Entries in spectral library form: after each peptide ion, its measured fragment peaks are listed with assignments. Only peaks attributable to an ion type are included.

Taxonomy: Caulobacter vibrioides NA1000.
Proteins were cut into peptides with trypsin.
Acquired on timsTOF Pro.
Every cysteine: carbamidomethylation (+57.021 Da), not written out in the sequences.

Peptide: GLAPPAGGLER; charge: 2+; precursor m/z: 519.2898
[242.15, 30] [b3]
[396.23, 24] [internal-PAGGL]
[510.29, 42] [precursor-H2O^2]
[531.29, 129] [y5]
[602.33, 120] [y6]
[682.35, 19] [y7-NH3]
[699.38, 672] [y7]
[796.43, 1000] [y8]
[867.46, 50] [y9]
Reliability: 99%

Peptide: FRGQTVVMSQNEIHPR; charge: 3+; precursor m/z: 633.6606
[394.73, 94] [b7^2]
[409.23, 117] [y3]
[447.23, 86] [y7^2]
[522.31, 157] [y4]
[590.30, 388] [b5]
[624.81, 163] [b11^2]
[627.99, 336] [precursor-NH3^3]
[651.36, 161] [y5]
[661.37, 264] [a6]
[689.37, 261] [b6]
[760.45, 86] [a7]
[765.40, 472] [y6]
[788.44, 565] [b7]
[919.48, 118] [b8]
[963.45, 137] [y8-NH3]
[1377.65, 243] [b12]
[1898.97, 1000] [precursor]
Reliability: 99%